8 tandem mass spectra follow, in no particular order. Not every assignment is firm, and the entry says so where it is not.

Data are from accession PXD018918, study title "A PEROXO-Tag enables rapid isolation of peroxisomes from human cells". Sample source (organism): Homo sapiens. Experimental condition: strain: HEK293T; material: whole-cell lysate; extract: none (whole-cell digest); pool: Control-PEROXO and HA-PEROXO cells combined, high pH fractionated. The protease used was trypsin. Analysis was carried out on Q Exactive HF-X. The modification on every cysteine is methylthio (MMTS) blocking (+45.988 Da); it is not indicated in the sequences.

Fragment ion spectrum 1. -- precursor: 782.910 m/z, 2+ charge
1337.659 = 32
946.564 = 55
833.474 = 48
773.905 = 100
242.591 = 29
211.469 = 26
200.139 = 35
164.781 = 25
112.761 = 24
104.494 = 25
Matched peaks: {"y7+": 833.474, "y8+ +I": 946.564, "y11+ +CEI": 1337.659, "a2+": 200.139, "parent-H2O++": 773.905}
Candidate peptides:
#1 QVCEIIESPLFLK	0.85
Modified residues: only the fixed ones; Cleavages seen: 3 of 12; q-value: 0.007; Organism: Homo sapiens; Precursor neutral mass: 1563.805 Da

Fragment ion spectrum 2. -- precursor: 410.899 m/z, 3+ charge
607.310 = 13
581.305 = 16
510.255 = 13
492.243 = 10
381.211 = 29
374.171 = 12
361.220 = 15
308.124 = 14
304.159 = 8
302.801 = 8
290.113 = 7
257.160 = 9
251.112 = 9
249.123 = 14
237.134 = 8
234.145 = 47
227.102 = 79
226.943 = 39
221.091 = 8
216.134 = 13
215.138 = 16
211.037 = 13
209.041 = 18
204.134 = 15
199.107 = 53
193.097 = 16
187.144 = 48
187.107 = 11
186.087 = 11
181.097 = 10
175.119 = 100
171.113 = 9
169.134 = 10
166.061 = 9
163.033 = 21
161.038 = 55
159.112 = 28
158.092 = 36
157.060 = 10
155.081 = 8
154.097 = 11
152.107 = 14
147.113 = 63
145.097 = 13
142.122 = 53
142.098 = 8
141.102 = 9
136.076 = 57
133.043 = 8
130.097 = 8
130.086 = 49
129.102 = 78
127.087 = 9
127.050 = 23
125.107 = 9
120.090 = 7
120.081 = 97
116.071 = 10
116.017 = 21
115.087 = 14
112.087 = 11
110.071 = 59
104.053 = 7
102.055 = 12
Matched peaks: none
Candidate peptides: no confident match
Precursor neutral mass: 1229.675 Da

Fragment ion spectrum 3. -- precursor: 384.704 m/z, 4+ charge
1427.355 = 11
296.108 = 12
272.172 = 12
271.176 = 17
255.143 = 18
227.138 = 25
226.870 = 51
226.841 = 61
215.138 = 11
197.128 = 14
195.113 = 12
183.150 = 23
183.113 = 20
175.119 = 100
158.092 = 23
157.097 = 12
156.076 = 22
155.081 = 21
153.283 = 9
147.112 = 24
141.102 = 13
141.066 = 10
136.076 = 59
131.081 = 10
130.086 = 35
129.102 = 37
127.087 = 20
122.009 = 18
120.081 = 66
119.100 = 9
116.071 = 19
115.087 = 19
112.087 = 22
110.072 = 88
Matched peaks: none
Candidate peptides: not identified
Precursor neutral mass: 1534.787 Da

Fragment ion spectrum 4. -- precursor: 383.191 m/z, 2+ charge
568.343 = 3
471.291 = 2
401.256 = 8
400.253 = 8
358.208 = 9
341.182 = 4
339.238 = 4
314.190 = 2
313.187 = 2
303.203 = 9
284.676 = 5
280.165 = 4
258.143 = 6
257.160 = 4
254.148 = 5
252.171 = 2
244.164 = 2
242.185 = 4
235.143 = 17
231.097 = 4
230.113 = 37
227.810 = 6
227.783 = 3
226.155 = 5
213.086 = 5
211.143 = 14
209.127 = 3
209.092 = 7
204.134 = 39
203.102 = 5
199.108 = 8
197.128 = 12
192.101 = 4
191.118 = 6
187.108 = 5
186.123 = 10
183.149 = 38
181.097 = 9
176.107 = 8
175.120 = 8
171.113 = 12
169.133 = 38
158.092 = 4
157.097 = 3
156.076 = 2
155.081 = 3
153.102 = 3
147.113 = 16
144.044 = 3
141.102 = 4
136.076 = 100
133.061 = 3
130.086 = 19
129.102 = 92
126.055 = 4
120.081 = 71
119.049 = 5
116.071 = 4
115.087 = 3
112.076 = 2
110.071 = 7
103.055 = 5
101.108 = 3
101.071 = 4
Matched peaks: none
Candidate peptides: unidentified
Precursor neutral mass: 764.367 Da

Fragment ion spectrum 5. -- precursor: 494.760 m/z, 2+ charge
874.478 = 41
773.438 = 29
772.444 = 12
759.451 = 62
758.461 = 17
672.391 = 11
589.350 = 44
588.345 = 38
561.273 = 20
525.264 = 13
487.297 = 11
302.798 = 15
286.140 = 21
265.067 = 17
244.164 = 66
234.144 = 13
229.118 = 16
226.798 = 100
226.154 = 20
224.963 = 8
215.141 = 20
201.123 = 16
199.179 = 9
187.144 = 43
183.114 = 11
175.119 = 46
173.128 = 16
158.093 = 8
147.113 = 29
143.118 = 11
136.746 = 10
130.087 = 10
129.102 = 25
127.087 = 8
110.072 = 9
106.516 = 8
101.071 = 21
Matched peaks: {"y1+ +K": 147.113, "y2+ +S": 234.144, "y7+": 759.451, "y8+ +D": 874.478, "b5+": 525.264, "y1-H2O+": 129.102, "y1-NH3+": 130.087}
Candidate peptides:
#1 NDPVVMVSK	0.80
#2 QSLVDMAPK	0.10
The fragments do not clearly separate these candidates.
Precursor neutral mass: 987.505 Da

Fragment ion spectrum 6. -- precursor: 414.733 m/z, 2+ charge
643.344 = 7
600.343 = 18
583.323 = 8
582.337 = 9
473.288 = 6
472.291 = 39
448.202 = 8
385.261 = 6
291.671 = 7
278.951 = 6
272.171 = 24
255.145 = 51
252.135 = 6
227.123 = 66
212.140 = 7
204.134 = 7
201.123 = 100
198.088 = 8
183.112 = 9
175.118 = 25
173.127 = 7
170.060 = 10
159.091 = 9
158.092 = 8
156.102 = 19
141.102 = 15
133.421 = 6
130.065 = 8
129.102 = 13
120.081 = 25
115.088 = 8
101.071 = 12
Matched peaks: {"y1+ +R": 175.118, "y2+ +P": 272.171, "y3+ +L": 385.261, "y4+ +S": 472.291, "y5+ +Q": 600.343, "y1-NH3+": 158.092, "y2-NH3+": 255.145, "y5-H2O+": 582.337, "y5-NH3+": 583.323, "y5-H2O++": 291.671, "a2+": 201.123, "Imm-Q": 101.071}
Candidate peptides:
#1 DIQSLPR	0.95
Modified residues: none; Cleavages seen: 5 of 6; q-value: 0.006; Precursor neutral mass: 827.451 Da

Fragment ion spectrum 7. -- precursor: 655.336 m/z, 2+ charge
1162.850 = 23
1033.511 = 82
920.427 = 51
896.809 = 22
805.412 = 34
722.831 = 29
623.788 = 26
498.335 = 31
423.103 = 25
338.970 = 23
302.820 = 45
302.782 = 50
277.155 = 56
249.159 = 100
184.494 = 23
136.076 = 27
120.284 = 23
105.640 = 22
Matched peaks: {"y4+": 498.335, "y7+ +SCA": 805.412, "y8+ +D": 920.427, "y9+ +L": 1033.511, "b2+ +YL": 277.155, "a2+": 249.159, "Imm-Y": 136.076}
Candidate peptides:
#1 YLLDSCAPLLR	0.90
Modified residues: only the fixed ones; Cleavages seen: 4 of 10; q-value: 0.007; Organism: Homo sapiens; Precursor neutral mass: 1308.657 Da

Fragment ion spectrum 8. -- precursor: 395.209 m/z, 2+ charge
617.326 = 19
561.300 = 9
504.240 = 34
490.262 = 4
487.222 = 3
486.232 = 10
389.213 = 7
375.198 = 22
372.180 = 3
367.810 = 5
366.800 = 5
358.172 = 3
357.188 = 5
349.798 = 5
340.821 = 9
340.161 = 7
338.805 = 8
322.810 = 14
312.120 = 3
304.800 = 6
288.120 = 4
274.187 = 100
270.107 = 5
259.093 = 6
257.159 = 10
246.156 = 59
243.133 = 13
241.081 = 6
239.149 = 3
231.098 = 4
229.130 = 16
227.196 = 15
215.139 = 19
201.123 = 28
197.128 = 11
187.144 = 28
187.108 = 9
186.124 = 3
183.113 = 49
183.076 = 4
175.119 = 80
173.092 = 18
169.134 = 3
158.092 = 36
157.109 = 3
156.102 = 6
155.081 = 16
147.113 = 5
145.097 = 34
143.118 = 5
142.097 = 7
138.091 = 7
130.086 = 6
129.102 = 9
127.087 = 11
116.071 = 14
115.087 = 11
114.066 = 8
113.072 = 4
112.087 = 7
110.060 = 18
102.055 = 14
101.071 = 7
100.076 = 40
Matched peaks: {"y1+ +R": 175.119, "y2+ +A": 246.156, "y3+ +E": 375.198, "y4+ +E": 504.240, "y5+ +L": 617.326, "b2+ +AT": 173.092, "y1-H2O+": 157.109, "y1-NH3+": 158.092, "y2-NH3+": 229.130, "y3-H2O+": 357.188, "y3-NH3+": 358.172, "y4-H2O+": 486.232, "b2-H2O+": 155.081, "a2+": 145.097, "Imm-E": 102.055, "Imm-R-NH3": 112.087}
Candidate peptides:
#1 ATLEEAR	0.85
Modified residues: none; Cleavages seen: 5 of 6; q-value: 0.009; Organism: Homo sapiens; Precursor neutral mass: 788.403 Da